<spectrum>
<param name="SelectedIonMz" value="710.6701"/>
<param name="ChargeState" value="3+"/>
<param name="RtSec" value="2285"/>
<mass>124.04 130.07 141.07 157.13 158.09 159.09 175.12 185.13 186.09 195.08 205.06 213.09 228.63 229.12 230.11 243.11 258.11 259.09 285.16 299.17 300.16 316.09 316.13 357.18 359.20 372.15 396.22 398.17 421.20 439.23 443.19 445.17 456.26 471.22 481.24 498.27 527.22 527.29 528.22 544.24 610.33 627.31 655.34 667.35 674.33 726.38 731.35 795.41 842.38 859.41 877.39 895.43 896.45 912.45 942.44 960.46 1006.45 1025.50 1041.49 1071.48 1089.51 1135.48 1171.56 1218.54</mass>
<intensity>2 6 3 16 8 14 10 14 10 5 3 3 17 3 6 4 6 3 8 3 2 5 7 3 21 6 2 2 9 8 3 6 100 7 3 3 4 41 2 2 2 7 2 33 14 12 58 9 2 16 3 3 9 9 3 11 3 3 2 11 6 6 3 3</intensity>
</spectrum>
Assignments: 175.12 -> y1 +R, 359.20 -> y3 +PS, 456.26 -> y4 +P, 228.63 -> y4^2, 527.29 -> y5 +A, 674.33 -> y6 +M(ox), 731.35 -> y7 +G, 859.41 -> y8 +Q, 960.46 -> y9 +T, 1089.51 -> y10 +E, 1218.54 -> y11 +E, 185.13 -> b2 +AL, 498.27 -> b5 +ANQ, 627.31 -> b6 +E, 726.38 -> b7 +V, 912.45 -> b8 +W, 1041.49 -> b9 +E, 158.09 -> y1-17, 439.23 -> y4-17, 610.33 -> y6-64, 667.35 -> y7-64, 795.41 -> y8-64, 842.38 -> y8-17, 421.20 -> y8-18^2, 896.45 -> y9-64, 942.44 -> y9-18, 1025.50 -> y10-64, 481.24 -> b5-17, 895.43 -> b8-17, 157.13 -> a2, 186.09 -> internal AN, 205.06 -> internal GM(ox), 229.12 -> internal EV, 230.11 -> internal TQ, 243.11 -> internal NQ, 258.11 -> internal QE, 259.09 -> internal EE, 299.17 -> internal LAN, 316.13 -> internal WE, 357.18 -> internal QEV, 372.15 -> internal NQE, 443.19 -> internal ANQE, 445.17 -> internal WEE, 471.22 -> internal NQEV, 544.24 -> internal EVWE, 159.09 -> Imm-W
Candidate sequences:
#1 ALANQEVWEETQGM(ox)APPSR (firm)
Mods: oxidation on M14
Elemental formula: C90H140N26O32S
Precursor mass error: +1.7 ppm
Bonds covered: 14 of 18
Observed mass: 2128.988 Da

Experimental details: The sample under study is from Homo sapiens. Fragmentation method: HCD.